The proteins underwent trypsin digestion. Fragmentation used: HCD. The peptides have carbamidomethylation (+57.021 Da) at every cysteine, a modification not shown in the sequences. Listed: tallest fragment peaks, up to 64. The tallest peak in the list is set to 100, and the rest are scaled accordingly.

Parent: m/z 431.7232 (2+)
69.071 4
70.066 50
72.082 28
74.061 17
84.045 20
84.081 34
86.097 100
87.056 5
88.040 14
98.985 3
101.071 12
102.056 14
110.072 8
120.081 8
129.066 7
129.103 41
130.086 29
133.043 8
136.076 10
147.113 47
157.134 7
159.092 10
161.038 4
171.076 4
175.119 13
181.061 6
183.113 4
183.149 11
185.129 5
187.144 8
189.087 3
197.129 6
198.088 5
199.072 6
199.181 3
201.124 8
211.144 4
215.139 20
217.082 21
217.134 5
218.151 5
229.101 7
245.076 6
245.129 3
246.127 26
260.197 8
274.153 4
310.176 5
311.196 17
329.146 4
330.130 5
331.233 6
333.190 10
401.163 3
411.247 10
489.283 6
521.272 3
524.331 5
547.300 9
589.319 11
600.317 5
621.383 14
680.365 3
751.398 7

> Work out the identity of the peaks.
147.11 is y1 +K, 260.20 is y2 +L, 331.23 is y3 +A, 589.32 is y5 +EE, 129.10 is y1-H2O, 130.09 is y1-NH3, 133.04 is a1, 246.13 is a2, 330.13 is EEA internal, 84.05 is immonium E-H2O, 84.08 is immonium K-NH3, 86.10 is immonium L/I, 102.06 is immonium E

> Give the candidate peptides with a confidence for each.
CIEEALK
Certainty: 0.98
Lower-ranked matches: none close

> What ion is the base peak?
That's immonium L/I at m/z 86.097, in other words the immonium ion of leucine or isoleucine.